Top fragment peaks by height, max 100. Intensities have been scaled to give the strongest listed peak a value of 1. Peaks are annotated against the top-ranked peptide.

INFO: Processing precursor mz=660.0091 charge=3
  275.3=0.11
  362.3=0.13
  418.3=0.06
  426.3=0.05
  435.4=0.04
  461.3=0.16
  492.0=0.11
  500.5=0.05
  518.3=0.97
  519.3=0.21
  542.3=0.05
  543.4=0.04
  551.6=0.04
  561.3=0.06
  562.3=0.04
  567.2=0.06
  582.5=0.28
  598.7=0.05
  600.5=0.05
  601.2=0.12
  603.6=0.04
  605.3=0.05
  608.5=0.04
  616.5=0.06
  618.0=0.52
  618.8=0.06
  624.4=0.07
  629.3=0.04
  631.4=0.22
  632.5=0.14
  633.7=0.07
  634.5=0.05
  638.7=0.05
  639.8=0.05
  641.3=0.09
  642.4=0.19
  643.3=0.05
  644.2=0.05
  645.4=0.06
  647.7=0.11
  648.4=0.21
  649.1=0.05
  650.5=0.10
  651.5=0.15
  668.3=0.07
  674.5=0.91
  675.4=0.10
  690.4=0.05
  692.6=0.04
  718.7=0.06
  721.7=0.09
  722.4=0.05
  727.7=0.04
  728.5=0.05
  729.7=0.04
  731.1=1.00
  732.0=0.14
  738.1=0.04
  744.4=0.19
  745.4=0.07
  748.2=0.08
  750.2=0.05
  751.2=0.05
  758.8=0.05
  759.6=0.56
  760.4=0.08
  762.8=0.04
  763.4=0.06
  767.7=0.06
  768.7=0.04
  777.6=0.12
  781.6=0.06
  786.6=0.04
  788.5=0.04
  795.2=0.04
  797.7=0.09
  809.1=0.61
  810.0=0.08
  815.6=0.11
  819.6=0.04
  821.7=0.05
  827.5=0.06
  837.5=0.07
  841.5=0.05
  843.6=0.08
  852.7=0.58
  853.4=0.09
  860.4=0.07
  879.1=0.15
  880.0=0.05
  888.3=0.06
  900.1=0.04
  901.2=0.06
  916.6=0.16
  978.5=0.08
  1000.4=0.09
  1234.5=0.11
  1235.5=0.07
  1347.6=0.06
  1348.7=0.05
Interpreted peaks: 275.3: y3+ +AGK | 362.3: y4+ +S | 461.3: y5+ +V | 518.3: y6+ +G | 631.4: y7+ +L | 744.4: y8+ +L | 815.6: y9+ +A | 978.5: y10+ +Y | 647.7: y13++ +TTL | 1000.4: b10+ | 582.5: b11++ +Y | 1234.5: b12+ +A | 618.0: b12++ | 1347.6: b13+ +L | 674.5: b13++ | 731.1: b14++ +L | 759.6: b15++ +G | 809.1: b16++ +V | 852.7: b17++ +S | 916.6: b19++ +AG | 492.0: b10-H2O++ | 879.1: b18-H2O++ | 519.3: y6+ isotope | 745.4: y8+ isotope | 1235.5: b12+ isotope | 1348.7: b13+ isotope
ID: TPDDGAQTTLYALLGVSAGK
Reliability: high, 99%
Elemental formula: C86H140N22O31; Error: -0.0 ppm; Intensity explained: 61%; Observed mass: 1977.005 Da; Order taken from the database: T1-Q7, T8-L10, A18-G19

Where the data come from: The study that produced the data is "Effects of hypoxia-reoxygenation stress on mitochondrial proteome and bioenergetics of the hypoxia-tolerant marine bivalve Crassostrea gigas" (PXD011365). Organism(s): Magallana gigas. Recorded for this sample: material: gill mitochondria; extract: phosphoprotein-enriched mitochondrial proteins. Protease for the digest: trypsin. Expect fragment mass errors of up to 0.5 m/z.